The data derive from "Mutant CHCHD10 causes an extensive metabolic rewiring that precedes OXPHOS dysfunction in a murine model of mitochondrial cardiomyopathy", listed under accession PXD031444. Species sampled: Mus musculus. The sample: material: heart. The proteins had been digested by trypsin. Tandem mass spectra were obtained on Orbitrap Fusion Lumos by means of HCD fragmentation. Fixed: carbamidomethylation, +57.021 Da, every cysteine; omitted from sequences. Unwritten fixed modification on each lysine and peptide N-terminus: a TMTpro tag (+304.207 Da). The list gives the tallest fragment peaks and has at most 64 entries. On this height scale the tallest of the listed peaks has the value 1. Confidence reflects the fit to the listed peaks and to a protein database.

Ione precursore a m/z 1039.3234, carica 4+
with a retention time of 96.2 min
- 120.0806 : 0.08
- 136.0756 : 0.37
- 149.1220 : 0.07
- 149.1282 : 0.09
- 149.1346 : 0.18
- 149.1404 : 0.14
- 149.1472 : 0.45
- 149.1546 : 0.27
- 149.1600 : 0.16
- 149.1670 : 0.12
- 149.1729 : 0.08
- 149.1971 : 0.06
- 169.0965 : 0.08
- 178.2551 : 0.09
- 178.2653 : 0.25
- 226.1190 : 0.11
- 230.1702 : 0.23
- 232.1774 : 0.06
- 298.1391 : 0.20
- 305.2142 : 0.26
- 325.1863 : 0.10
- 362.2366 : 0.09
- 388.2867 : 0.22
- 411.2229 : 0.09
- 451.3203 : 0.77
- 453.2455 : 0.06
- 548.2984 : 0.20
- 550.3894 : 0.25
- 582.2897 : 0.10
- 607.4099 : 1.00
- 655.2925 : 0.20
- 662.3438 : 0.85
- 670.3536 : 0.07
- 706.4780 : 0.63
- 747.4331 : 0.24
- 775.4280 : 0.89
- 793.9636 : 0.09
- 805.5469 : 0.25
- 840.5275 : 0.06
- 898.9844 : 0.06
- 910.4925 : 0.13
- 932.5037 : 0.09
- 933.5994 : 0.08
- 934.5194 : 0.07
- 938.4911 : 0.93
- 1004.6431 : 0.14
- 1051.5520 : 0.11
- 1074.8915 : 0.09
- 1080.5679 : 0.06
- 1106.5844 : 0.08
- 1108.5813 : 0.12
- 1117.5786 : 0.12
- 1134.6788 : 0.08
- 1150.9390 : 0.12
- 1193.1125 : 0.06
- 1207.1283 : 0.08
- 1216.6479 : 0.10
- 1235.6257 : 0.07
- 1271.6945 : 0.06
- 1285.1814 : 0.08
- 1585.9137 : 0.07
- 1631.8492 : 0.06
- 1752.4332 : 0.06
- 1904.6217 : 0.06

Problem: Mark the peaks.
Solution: 451.32 is y1, 550.39 is y2, 607.41 is y3, 706.48 is y4, 805.55 is y5, 933.60 is y6, 1004.64 is y7, 1585.91 is y12, 1134.68 is y15++, 362.24 is b1, 548.30 is b3, 662.34 is b4, 775.43 is b5, 938.49 is b6, 1106.58 is b8, 1235.63 is b9, 1216.65 is b16++, 1285.18 is b17++, 747.43 is a5, 910.49 is a6, 169.10 is internal PA, 226.12 is internal PQ, 298.14 is internal PAE, 325.19 is internal PQV, 411.22 is internal PAEL, 453.25 is internal PQVQ, 582.29 is internal PQVQE, 655.29 is internal PAELED, 840.53 is internal FFLK, 120.08 is F immonium, 136.08 is Y immonium, 305.21 is cleaved tag

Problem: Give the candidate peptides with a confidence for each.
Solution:
* GGENIYPAELEDFFLKHPQVQEAQVVGVK - near certain, 99%

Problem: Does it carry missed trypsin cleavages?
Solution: Missed sites: 1, after K16.

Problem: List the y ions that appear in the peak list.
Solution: y1, y2, y3, y4, y5, y6, y7, y12 and y15.